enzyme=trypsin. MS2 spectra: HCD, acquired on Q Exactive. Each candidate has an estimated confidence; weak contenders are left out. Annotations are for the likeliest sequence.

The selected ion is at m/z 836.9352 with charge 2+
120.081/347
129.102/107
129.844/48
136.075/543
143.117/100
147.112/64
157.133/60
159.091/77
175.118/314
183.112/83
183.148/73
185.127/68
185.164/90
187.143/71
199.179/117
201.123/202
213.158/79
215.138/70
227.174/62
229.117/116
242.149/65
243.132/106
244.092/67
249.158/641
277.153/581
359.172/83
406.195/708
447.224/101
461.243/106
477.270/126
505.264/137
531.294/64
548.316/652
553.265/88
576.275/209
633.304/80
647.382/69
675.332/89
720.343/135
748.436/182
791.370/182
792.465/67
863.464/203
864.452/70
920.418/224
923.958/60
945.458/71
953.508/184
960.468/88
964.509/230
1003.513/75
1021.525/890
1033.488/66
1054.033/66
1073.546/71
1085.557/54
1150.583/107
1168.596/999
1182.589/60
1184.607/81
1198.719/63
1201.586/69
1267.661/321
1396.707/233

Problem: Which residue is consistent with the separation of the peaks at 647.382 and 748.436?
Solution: The gap amounts to 101.054; the matching residue is threonine (T) at residue mass 101.048.

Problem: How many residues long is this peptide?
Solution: Residues: 14.

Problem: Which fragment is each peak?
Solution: [(175.12, "y1"), (548.32, "y4"), (647.38, "y5"), (748.44, "y6"), (863.46, "y7"), (964.51, "y8"), (1021.53, "y9"), (1168.60, "y10"), (1267.66, "y11"), (1396.71, "y12"), (277.15, "b2"), (406.20, "b3"), (505.26, "b4"), (531.29, "y4-NH3"), (1003.51, "y9-H2O"), (1150.58, "y10-H2O"), (249.16, "a2"), (477.27, "a4"), (183.11, "int. TV-H2O"), (201.12, "int. TV"), (215.14, "int. LE-CO"), (229.12, "int. EV"), (243.13, "int. LE"), (120.08, "F immonium"), (136.08, "Y immonium")]

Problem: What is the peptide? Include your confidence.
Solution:
#1 YLEVFGTDTVPYLR | almost certain